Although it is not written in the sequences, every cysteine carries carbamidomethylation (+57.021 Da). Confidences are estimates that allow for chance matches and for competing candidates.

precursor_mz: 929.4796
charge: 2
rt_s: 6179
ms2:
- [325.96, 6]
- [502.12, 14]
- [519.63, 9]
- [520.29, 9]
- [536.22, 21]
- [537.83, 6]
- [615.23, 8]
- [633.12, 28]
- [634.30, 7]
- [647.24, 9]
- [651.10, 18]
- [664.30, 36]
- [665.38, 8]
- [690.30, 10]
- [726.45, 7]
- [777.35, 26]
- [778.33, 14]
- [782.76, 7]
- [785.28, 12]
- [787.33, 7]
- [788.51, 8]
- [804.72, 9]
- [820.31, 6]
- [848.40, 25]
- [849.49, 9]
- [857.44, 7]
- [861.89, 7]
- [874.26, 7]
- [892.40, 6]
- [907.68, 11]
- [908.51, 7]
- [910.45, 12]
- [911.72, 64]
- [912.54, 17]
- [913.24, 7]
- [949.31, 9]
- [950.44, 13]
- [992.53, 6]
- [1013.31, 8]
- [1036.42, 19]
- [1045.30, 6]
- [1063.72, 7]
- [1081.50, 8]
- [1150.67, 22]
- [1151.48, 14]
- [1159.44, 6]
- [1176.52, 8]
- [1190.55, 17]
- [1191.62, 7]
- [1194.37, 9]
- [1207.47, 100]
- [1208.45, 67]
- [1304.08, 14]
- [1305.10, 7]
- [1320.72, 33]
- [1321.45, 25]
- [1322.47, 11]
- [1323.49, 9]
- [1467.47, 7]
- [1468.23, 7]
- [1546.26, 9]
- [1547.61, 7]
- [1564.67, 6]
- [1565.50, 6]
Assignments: 536.22 -> y4; 664.30 -> y5; 777.35 -> y6; 848.40 -> y7; 949.31 -> y8; 1036.42 -> y9; 1150.67 -> y10; 1207.47 -> y11; 1320.72 -> y12; 785.28 -> y14(2+); 820.31 -> y15(2+); 651.10 -> b6; 1081.50 -> b11; 1194.37 -> b12; 1564.67 -> b15; 647.24 -> y5-17; 1190.55 -> y11-17; 520.29 -> b5-18; 633.12 -> b6-18; 690.30 -> b7-18; 892.40 -> b9-17; 992.53 -> b10-18; 1176.52 -> b12-18; 1547.61 -> b15-17; 634.30 -> b6-18 M+1; 665.38 -> y5 M+1; 778.33 -> y6 M+1; 849.49 -> y7 M+1; 1151.48 -> y10 M+1; 1191.62 -> y11-17 M+1; 1208.45 -> y11 M+1; 1565.50 -> b15 M+1
Likeliest peptide: MSATFIGNSTAIQELFK
Estimated probability: 50%
Lower-ranked matches: none of these (confidence 50%)

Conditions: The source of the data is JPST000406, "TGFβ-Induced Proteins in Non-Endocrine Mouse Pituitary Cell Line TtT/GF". Sampled organism(s): Mus musculus. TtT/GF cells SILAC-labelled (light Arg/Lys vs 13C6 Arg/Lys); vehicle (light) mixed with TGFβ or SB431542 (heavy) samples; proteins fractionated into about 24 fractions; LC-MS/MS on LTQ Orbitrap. The sample: strain: TtT/GF; material: cultured cells; silac mix: vehicle (light) and SB431542 TGFβ receptor I inhibitor (heavy); fraction: fraction 9. Proteolytic enzyme: trypsin. Measurements were performed with LTQ Orbitrap as the instrument. The fragment scans are low resolution (about ±0.5 m/z).